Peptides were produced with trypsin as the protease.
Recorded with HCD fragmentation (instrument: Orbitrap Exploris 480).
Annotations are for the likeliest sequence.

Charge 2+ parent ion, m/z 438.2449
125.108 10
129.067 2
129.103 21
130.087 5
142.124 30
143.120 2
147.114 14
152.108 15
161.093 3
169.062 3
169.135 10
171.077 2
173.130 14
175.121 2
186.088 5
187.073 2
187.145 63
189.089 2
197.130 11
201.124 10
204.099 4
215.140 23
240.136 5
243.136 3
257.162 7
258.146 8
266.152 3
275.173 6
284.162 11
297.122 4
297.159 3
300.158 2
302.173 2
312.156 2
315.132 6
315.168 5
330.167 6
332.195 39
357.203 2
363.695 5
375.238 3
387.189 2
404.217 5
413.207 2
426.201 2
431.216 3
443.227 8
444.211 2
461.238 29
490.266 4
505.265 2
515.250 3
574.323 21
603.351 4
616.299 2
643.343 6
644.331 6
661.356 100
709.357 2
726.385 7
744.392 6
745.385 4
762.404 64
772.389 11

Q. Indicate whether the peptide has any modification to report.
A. No reportable modification.

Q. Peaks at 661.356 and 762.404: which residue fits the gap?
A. Delta = 101.048; match: threonine (T) (residue mass 101.048).

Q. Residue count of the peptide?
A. It has 8 residues.

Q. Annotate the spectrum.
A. 129.103 is y1-18; 130.087 is y1-17; 147.114 is y1; 161.093 is internal TS-28; 169.062 is internal EG-18; 171.077 is internal TS-18; 173.130 is internal SL-28; 186.088 is internal GQ; 187.073 is internal EG; 187.145 is a2; 189.089 is internal TS; 197.130 is b2-18; 201.124 is internal SL; 215.140 is b2; 243.136 is internal LE; 257.162 is y2-18; 258.146 is y2-17; 275.173 is y2; 284.162 is b3-18; 297.122 is internal EGQ-18; 300.158 is internal LEG; 302.173 is b3; 312.156 is internal SLE-18; 315.132 is internal EGQ; 315.168 is y3-17; 330.167 is internal SLE; 332.195 is y3; 387.189 is internal SLEG; 431.216 is internal TSLE; 443.227 is y4-18; 444.211 is y4-17; 461.238 is y4; 574.323 is y5; 643.343 is y6-18; 644.331 is y6-17; 661.356 is y6; 744.392 is y7-18; 762.404 is y7

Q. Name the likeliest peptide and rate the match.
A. LTSLEGQK (prob. 0.99)

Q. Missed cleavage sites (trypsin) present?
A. No missed cleavages.

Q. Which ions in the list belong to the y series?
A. y1, y2, y3, y4, y5, y6 and y7.